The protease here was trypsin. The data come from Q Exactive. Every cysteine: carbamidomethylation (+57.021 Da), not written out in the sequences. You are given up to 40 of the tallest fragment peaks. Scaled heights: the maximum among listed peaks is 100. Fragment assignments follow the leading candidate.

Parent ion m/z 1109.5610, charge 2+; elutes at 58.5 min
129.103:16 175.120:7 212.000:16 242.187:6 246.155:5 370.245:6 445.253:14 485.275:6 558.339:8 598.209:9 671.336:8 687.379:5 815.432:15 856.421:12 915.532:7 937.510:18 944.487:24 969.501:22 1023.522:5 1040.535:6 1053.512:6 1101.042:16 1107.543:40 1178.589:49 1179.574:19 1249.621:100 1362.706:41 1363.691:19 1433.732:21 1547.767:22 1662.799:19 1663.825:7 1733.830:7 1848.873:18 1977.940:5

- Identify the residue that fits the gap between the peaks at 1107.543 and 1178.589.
  Difference 71.046, in line with alanine (A) (residue mass 71.037).

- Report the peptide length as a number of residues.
  20 residues in total.

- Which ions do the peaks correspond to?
  y1+: 175.120
b2+: 242.187
y2+: 246.155
b3+: 370.245
y4+: 445.253
b4+: 485.275
y5+: 558.339
b6+: 671.336
y6+: 687.379
y7+: 815.432
b8+: 856.421
y8+: 944.487
b9+: 969.501
b10-NH3+: 1023.522
b10+: 1040.535
precursor-NH3++: 1101.042
y9+: 1107.543
y10+: 1178.589
y11+: 1249.621
y12+: 1362.706
y13+: 1433.732
y14+: 1547.767
y15+: 1662.799
y16+: 1733.830
y17+: 1848.873

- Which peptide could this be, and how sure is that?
  LKQDADNAIAAYEQELAQAR, near certain

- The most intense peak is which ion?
  The peak at m/z 1249.621 is the ion y11+, which here means the last 11 residues (AAYEQELAQAR), charge 1+.

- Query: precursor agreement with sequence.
  Calculation gives m/z 1109.5586, hence an error of +2.2 ppm.